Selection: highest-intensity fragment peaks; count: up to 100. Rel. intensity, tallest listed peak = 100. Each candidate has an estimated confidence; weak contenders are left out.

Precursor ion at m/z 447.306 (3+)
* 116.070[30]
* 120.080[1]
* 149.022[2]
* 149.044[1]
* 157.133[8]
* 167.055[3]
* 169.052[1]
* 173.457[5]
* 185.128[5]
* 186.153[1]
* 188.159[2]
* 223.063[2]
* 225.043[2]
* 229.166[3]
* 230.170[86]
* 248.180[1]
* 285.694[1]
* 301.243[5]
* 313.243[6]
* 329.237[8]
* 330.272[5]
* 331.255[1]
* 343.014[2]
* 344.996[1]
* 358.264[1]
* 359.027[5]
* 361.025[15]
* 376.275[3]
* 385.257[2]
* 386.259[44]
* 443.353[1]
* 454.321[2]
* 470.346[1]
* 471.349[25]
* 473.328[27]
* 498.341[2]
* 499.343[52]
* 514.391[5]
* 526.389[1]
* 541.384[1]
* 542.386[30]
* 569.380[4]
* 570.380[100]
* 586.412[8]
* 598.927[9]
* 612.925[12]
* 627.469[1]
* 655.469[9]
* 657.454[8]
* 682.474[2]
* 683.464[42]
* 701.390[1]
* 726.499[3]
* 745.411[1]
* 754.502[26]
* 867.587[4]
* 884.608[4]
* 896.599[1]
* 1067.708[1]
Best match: [TMT6plex]-VGLALALK[TMT6plex]P
P(correct): 0.50
Also possible: [TMT6plex]-VGIALALK[TMT6plex]P (confidence 0.50)
The sequence fits with Ile and with Leu.
Neutral mass: 1338.896 Da
Ions assigned (first sequence):
- 116.070: y1
- 157.133: internal-LA-28
- 185.128: internal-LA
- 230.170: whole tag
- 301.243: a1
- 329.237: b1
- 358.264: a2
- 386.259: b2
- 471.349: a3
- 473.328: y2
- 499.343: b3
- 542.386: a4
- 569.380: y3-17
- 570.380: b4
- 586.412: y3
- 612.925: b8^2
- 655.469: a5
- 657.454: y4
- 683.464: b5
- 754.502: b6
- 867.587: b7

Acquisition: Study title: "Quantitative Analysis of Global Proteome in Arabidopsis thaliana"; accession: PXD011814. Species of origin: Arabidopsis thaliana. Liquid nitrogen grinding, urea lysis, TCA precipitation, trypsin digestion, TMT 6-plex labelling, high pH RP-HPLC into 18 fractions, nanoLC-MS/MS on Q Exactive with EASY-nLC 1000. Sample conditions: material: seedling. Cleaved with trypsin. The instrument was Q Exactive, and the fragmentation method was HCD.